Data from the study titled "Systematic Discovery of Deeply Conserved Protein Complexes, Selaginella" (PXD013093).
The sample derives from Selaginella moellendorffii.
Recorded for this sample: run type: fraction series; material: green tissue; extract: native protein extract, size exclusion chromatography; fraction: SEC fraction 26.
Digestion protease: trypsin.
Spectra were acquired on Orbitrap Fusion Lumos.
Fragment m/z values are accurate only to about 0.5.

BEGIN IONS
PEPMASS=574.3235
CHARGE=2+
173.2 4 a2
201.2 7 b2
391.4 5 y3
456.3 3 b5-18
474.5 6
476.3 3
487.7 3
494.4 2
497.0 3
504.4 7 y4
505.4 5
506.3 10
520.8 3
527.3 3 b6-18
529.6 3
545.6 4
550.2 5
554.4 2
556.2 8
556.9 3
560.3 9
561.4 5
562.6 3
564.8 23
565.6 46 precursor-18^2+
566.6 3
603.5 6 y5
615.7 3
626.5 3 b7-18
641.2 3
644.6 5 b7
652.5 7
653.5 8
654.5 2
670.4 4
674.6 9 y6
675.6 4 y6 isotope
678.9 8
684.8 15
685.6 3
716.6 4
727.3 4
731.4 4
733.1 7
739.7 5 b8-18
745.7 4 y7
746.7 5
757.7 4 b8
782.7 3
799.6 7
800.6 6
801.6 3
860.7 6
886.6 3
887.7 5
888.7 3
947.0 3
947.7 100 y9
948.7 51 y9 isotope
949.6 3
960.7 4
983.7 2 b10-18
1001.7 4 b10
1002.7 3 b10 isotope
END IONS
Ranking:
#1 TVSDAAVIMLK	confident
Modified residues: none
Elemental formula: C50H90N12O16S
Calculated monoisotopic mass: 1146.6318 Da
Precursor mass error: +0.5 ppm
Share of listed intensity explained: 55%
Bonds covered: 7 of 10
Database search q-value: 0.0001
From protein: CBS domain-containing protein (SELMODRAFT_37087, D8QT21)
Order not fixed by the main ion series: T1-V2, S3-D4, M9-L10